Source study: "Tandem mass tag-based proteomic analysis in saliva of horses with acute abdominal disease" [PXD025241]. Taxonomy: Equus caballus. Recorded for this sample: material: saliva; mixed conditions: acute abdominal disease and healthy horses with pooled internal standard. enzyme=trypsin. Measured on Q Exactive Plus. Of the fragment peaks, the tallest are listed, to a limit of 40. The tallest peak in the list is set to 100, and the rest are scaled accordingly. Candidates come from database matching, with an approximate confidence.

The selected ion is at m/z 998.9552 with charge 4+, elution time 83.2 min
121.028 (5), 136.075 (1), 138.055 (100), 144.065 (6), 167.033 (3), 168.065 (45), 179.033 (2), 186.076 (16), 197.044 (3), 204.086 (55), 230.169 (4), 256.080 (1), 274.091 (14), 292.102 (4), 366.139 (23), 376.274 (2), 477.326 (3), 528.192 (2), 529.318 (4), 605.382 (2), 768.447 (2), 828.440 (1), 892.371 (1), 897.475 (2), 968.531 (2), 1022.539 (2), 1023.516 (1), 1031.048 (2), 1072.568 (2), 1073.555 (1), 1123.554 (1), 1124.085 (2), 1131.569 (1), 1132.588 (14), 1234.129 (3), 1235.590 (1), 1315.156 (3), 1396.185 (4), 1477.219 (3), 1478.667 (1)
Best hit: [+229.1629]-ALDNSSLYAEYQTK[+229.1629] with an N-glycan of about 1931 Da, composition not settled, taking the precursor as the M+1 isotope peak, probability 0.90
Observed mass: 3991.792 Da
Annotation:
* 136.075 = imm(Y)
* 138.055 = HexNAc fragment
* 144.065 = HexNAc fragment
* 168.065 = HexNAc-2H2O
* 186.076 = HexNAc-H2O
* 204.086 = HexNAc
* 230.169 = whole tag
* 366.139 = HexHexNAc
* 376.274 = y1
* 477.326 = y2
* 528.192 = Hex2HexNAc
* 529.318 = b3
* 605.382 = y3
* 768.447 = y4
* 897.475 = y5
* 968.531 = y6
* 1031.048 = Y0^2
* 1131.569 = y7
* 1132.588 = Y1^2
* 1234.129 = Y2^2
* 1315.156 = Y3^2
* 1396.185 = Y4^2
* 1477.219 = Y5^2